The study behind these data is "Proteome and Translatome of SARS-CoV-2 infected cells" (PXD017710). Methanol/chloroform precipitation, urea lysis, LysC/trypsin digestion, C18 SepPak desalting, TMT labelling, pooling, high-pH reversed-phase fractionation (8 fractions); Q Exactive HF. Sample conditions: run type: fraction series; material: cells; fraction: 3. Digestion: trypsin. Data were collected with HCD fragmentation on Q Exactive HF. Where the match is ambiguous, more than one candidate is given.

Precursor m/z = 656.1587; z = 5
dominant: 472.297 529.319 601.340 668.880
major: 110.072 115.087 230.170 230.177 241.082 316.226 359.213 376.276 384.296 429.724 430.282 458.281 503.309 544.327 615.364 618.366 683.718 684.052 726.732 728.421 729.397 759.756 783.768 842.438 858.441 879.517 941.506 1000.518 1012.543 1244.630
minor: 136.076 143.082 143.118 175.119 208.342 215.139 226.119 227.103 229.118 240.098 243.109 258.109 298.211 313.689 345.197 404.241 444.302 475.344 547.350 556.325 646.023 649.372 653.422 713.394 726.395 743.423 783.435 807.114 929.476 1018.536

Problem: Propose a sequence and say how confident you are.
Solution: (+229.16)-EIEQEAAVELSQLRDPQHDLDRVK(+229.16) (prob. 0.99)

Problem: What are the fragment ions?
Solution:
- Imm-H, 110.072
- int AA-CO, 115.087
- int AA, 143.082
- int PQ, 226.119
- int VE, 229.118
- tag ion, 230.170
- int EQ-H2O, 240.098
- int EQ, 258.109
- y(3)++, 316.226
- b(1), 359.213
- y(1), 376.276
- y(5)++, 430.282
- a(2), 444.302
- b(2), 472.297
- y(2), 475.344
- y(7)++, 556.325
- b(3), 601.340
- y(14)+++, 646.023
- y(9)++, 668.880
- y(15)+++, 683.718
- y(15)+++ iso1, 684.052
- y(10)++, 726.395
- y(16)+++, 726.732
- b(4), 729.397
- y(17)+++, 759.756
- y(18)+++, 783.435
- y(18)+++ iso1, 783.768
- y(19)+++, 807.114
- b(5), 858.441
- b(6), 929.476
- b(7), 1000.518

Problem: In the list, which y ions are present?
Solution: y1, y2, y3, y5, y7, y9, y10, y14, y15, y16, y17, y18 and y19.

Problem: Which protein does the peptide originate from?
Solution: Cytochrome b-c1 complex subunit Rieske, mitochondrial (UQCRFS1, P47985), residues 183 to 206.